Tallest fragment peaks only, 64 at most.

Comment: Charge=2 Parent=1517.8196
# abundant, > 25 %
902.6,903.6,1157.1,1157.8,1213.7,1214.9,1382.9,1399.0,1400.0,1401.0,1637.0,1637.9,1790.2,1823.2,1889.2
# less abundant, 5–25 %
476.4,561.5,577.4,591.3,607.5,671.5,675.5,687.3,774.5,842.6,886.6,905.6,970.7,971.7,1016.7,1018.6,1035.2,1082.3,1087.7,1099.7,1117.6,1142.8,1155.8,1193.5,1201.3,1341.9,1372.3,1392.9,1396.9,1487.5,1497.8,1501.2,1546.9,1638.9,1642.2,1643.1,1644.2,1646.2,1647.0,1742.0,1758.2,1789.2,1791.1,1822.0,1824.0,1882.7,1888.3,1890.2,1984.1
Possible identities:
* YEVMSIPTLIVFKDGQPVDKVVGFQPK (0.90)
PTMs: none
Precursor error: -0.1 ppm
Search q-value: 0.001
Protein: Thioredoxin (trxA, P0A0K6)
Protein positions: 67-93
Organism: Staphylococcus aureus
Observed mass: 3033.625 Da
Fragment assignments:
mz,ion
1157.1,y21^2
1399.0,y13
1400.0,y13 isotope
1213.7,y11 or y22^2
902.6,y8
1637.0,b14
675.5,y6
1789.2,y16
1888.3,y17
1642.2,y15
1643.1,y15 isotope
1016.7,b9-H2O
1822.0,b16
774.5,y7
1341.9,y12

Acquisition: Sample species: Staphylococcus aureus subsp. aureus str. Newman. Experimental condition: strain: Newman; material: cells; medium: chemically defined medium without methionine; treatment: methionine addition after methionine deprivation; dose: 10 mM methionine. Proteolysis: trypsin. Expect fragment mass errors of up to 0.5 m/z.